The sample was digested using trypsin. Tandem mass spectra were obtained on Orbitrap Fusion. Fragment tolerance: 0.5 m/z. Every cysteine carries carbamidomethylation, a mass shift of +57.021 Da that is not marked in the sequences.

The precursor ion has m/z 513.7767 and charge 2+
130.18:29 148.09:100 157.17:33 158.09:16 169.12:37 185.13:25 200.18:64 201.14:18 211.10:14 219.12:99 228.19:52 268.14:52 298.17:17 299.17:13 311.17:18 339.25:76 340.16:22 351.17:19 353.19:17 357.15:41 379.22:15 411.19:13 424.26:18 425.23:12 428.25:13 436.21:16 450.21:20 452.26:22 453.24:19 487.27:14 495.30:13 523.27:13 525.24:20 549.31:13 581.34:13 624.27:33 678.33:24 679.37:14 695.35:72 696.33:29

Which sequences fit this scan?
  NLEPAVALAE	very strong, 99%

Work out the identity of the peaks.
148.09 y1, 219.12 y2, 228.19 b2, 357.15 b3, 525.24 b5, 624.27 b6, 695.35 b7, 211.10 b2-NH3, 339.25 b3-H2O, 436.21 b4-H2O, 678.33 b7-NH3, 200.18 a2, 696.33 b7 13C